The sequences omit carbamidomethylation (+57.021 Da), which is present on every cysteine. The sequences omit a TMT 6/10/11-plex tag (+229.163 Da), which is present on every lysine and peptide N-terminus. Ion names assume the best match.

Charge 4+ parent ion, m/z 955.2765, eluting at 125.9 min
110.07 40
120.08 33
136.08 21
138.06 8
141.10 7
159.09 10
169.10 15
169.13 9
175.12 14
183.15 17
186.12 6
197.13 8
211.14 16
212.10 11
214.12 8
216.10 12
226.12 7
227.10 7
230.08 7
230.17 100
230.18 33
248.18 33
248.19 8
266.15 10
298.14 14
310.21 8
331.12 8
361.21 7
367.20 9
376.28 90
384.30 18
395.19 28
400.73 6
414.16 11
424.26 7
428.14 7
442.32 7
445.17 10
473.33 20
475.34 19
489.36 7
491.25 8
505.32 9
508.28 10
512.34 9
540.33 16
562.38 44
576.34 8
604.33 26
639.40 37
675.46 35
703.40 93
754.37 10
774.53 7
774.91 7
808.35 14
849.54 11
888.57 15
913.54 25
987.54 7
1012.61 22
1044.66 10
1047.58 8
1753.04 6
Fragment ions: y1 = 376.28 | y2 = 475.34 | y3 = 562.38 | y4 = 675.46 | y5 = 774.53 | y6 = 888.57 | y8 = 1044.66 | b2 = 491.25 | b3 = 604.33 | b4 = 703.40 | b6 = 913.54 | b7 = 1012.61 | b3-CH4SO = 540.33 | b4-CH4SO = 639.40 | b6-CH4SO = 849.54 | a3 = 576.34 | int PPA = 266.15 | int PAE = 298.14 | int IVP = 310.21 | int TND = 331.12 | int PPAE = 395.19 | int PNSD = 414.16 | int NIVP = 424.26 | int NTND = 445.17 | whole tag = 230.17
Putative peptide: M[Oxidation]NIVPIVNTNDAVVPPAEPNSDLQGVNVISVK
Estimated confidence: 0.90
Molecular formula: C162[13C]8H283N41[15N]2O53S | Mass error: +1.8 ppm | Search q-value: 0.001 | Protein match: Delta-1-pyrroline-5-carboxylate synthase (ALDH18A1, P54886) | Position in protein: 213-244 | Measured neutral mass: 3817.077 Da

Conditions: Sampled organism(s): Homo sapiens. Sample details: run type: fraction series; material: cells; fraction: 6. Proteins were cut into peptides with trypsin. Peptides were fragmented with HCD and the spectra were recorded on Q Exactive HF.